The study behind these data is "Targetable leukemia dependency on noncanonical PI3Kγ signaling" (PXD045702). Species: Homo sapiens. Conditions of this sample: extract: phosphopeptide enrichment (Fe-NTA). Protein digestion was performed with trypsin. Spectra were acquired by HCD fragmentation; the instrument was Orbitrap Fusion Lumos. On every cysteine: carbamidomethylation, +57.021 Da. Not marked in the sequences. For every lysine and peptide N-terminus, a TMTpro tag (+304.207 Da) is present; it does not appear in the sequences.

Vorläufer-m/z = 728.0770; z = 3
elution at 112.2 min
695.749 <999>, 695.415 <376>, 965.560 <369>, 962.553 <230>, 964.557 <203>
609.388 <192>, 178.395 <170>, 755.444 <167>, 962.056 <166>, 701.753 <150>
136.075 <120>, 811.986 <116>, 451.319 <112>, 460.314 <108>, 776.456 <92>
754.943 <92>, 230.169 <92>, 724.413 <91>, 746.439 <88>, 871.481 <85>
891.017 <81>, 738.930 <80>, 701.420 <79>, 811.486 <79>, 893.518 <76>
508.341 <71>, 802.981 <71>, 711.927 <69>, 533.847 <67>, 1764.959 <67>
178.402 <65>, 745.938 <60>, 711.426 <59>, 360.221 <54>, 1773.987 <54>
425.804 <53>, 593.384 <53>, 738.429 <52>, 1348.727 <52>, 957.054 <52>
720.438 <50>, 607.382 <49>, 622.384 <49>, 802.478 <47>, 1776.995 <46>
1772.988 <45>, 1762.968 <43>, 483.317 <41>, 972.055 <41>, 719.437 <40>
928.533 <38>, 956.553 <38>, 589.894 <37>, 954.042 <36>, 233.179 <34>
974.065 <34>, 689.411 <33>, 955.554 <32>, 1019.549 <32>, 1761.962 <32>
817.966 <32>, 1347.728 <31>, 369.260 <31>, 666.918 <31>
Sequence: KLS(ph)FFFDGTK (secure, 98%)
Chemical formula: C82[13C]21H160N15[15N]6O27P | Mass error: +1.6 ppm | Cleavages seen: 6 of 9 | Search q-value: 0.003 | Source protein: NFATC2-interacting protein (NFATC2IP, Q8NCF5) | Protein's organism: Homo sapiens | Observed mass: 2181.209 Da | Order taken from the database: S3-F5, G8-T9
Assigned peaks: 369.260 b1(2+) | 425.804 b2(2+) | 451.319 y1 | 460.314 b3-H3PO4(2+) | 533.847 b4-H3PO4(2+) | 607.382 b5-H3PO4(2+) | 609.388 y3 | 695.415 precursor-H3PO4(3+) | 724.413 y4 | 738.429 b7-H3PO4(2+) | 738.930 b7-H3PO4(2+) M+1 | 871.481 y5 | 1347.728 y9-H3PO4